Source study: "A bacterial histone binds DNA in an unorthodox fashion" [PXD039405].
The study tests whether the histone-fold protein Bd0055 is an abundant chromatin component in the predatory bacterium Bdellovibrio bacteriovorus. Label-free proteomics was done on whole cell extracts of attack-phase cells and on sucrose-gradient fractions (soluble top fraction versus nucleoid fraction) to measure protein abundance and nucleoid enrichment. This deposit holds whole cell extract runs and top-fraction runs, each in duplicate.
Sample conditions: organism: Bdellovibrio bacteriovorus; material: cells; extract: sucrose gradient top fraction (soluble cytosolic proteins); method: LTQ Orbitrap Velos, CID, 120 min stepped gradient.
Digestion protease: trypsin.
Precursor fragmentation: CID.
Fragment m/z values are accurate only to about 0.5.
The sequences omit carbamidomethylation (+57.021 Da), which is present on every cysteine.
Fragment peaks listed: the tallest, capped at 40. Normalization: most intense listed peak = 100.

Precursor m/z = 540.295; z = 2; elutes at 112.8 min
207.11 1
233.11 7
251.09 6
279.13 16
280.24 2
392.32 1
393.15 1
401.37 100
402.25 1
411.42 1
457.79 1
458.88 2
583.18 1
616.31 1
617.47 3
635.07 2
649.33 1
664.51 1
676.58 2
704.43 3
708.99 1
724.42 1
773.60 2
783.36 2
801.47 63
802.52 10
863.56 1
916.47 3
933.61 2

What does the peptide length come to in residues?
9 amino acid residues.

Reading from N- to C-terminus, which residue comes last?
Lysine (K).

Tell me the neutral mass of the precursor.
Neutral mass: 1078.575 Da; formula: (m/z − 1.00728) × 2.

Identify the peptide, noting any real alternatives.
#1 YDPSLMLIK (almost certain)

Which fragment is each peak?
617.47	y(5)
704.43	y(6)
801.47	y(7)
401.37	y(7)++
279.13	b(2)
251.09	a(2)
802.52	y(7) iso1